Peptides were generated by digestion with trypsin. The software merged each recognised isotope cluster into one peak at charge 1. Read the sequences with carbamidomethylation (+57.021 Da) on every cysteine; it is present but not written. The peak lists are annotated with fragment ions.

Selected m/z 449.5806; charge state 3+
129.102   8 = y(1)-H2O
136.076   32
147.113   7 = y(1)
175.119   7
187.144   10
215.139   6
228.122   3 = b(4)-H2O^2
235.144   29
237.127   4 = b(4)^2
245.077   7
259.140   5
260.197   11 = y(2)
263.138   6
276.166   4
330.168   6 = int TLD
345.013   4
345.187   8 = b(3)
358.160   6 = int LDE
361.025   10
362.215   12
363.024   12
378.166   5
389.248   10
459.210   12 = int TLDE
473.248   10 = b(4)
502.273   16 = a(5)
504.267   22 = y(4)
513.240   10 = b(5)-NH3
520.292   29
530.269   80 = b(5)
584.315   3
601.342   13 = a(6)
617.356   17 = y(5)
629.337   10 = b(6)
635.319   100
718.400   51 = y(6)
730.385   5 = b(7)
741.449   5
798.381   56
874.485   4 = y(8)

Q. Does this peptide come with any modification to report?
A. No modification to report.

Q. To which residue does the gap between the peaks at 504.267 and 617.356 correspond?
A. The gap amounts to 113.089; the matching residue is leucine or isoleucine (L/I) at residue mass 113.084.

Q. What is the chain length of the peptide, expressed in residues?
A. Peptide length = 12 residues.

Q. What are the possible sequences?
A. RSTQGVTLDEIK
Estimated confidence: very strong

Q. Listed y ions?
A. y1, y2, y4, y5, y6 and y8.

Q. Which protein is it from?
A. Protein phosphatase 1 regulatory subunit 12B isoform X1 (LOC118266750, A0A9R0D0Q1, Spodoptera frugiperda), residues 555 to 566; the same sequence is also encoded elsewhere (other genes: 2).

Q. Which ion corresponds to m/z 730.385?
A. m/z 730.385 is identified as b(7), representing the first 7 residues (RSTQGVT), charge 1+.

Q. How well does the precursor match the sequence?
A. Calculated m/z: 449.5807; error: -0.1 ppm.